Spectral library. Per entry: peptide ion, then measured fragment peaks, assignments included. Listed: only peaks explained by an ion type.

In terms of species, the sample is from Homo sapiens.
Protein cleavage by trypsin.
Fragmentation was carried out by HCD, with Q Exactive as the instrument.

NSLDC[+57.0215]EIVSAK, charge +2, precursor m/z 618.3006
- 86.097 / 100 "Imm-L/I"
- 87.056 / 14 "a1"
- 88.040 / 21 "Imm-D"
- 102.055 / 13 "Imm-E"
- 129.102 / 53 "y1-H2O"
- 130.086 / 20 "y1-NH3"
- 147.113 / 43 "y1"
- 174.087 / 34 "a2"
- 200.139 / 12 "y2-H2O"
- 201.123 / 11 "y2-NH3"
- 202.082 / 80 "b2"
- 305.182 / 31 "y3"
- 404.250 / 20 "y4"
- 405.107 / 17 "DC[+57.0215]E internal"
- 518.190 / 12 "LDC[+57.0215]E internal"
- 806.405 / 14 "y7"
- 921.433 / 25 "y8"
Certainty: high, 99%

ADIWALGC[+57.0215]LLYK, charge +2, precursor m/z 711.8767
- 129.102 / 21 "y1-H2O"
- 130.086 / 13 "y1-NH3"
- 136.075 / 24 "Imm-Y"
- 147.113 / 23 "y1"
- 159.091 / 100 "Imm-W"
- 187.071 / 10 "b2"
- 201.123 / 14 "DI-CO internal"
- 218.059 / 8 "GC[+57.0215] internal"
- 229.117 / 8 "DI internal"
- 300.157 / 15 "b3"
- 310.176 / 22 "y2"
- 331.143 / 23 "LGC[+57.0215] internal"
- 423.259 / 10 "y3"
- 486.232 / 12 "b4"
- 557.264 / 9 "b5"
- 753.397 / 26 "y6"
- 866.477 / 21 "y7"
- 937.515 / 29 "y8"
- 1123.599 / 10 "y9"
Certainty: high, 99%